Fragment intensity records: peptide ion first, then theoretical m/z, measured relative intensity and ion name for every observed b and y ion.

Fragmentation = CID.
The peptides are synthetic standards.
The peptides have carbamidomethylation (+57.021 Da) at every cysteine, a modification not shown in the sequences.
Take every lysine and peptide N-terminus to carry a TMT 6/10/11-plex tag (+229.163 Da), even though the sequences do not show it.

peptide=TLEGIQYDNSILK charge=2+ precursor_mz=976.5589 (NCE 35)
331.218   12 (b1)
376.276   34 (y1)
444.302   17 (b2)
489.360   34 (y2)
573.345   53 (b3)
602.444   12 (y3)
630.366   39 (b4)
689.476   13 (y4)
690.390   3 (y10^2+)
743.450   50 (b5)
803.519   100 (y5)
871.509   46 (b6)
918.546   31 (y6)
1034.572   17 (b7)
1081.609   41 (y7)
1149.599   89 (b8)
1209.668   45 (y8)
1263.642   11 (b9)
1322.752   11 (y9)
1350.674   13 (b10)
1379.773   60 (y10)
1463.758   21 (b11)
1508.816   16 (y11)
1576.842   30 (b12)
1621.900   14 (y12)

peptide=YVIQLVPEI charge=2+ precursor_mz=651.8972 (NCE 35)
358.197   75 (y3)
457.266   2 (y4)
733.445   1 (b4)
846.529   3 (b5)
945.597   100 (b6)

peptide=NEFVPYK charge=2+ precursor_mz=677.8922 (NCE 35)
344.213   8 (b1)
376.276   17 (y1)
473.256   28 (b2)
506.289   2 (y6^2+)
539.339   4 (y2)
620.324   42 (b3)
636.392   100 (y3)
719.393   60 (b4)
735.460   18 (y4)
816.445   1 (b5)
882.529   18 (y5)
979.509   3 (b6)
1011.571   5 (y6)

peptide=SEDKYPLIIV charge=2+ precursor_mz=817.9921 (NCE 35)
446.245   2 (b2)
541.300   9 (b5^2+)
561.272   13 (b3)
589.827   5 (b6^2+)
646.369   55 (b7^2+)
702.911   100 (b8^2+)
759.453   66 (b9^2+)
918.530   2 (b4)
1074.712   8 (y7)
1081.593   7 (b5)
1189.739   1 (y8)
1291.730   1 (b7)
1404.814   1 (b8)